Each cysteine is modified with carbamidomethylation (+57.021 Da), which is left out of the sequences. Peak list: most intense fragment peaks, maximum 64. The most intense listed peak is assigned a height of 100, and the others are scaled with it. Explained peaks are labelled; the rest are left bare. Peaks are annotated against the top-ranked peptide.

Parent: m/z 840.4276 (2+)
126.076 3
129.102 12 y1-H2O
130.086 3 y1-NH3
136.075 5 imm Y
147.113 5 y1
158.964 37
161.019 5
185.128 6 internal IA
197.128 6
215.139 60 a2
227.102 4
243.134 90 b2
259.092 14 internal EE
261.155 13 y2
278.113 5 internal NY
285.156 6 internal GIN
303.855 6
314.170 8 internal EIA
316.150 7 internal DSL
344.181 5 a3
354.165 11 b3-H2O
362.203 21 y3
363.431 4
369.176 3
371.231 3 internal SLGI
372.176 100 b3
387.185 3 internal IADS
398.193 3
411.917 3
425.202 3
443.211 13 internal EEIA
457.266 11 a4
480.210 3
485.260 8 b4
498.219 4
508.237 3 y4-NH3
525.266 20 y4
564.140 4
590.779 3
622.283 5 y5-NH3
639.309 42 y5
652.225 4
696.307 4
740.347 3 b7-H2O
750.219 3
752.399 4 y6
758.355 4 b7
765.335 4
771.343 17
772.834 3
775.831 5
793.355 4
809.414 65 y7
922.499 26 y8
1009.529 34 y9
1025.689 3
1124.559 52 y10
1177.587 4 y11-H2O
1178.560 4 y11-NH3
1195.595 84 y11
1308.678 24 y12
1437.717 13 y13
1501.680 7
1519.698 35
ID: LEEIADSLGINYTNK
Est. probability: 0.99
Mods: none
Bonds covered: 13 of 14
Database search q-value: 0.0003
Precursor neutral mass: 1678.841 Da
Residues the ladder does not order: L1-E2

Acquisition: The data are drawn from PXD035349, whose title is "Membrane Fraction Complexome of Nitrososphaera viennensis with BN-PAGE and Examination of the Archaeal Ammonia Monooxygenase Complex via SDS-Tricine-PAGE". Taxon: Nitrososphaera viennensis EN76. Digested with trypsin. Data were collected on Q Exactive HF. Fragment m/z values are singly charged equivalents where a charge could be assigned, and as recorded otherwise.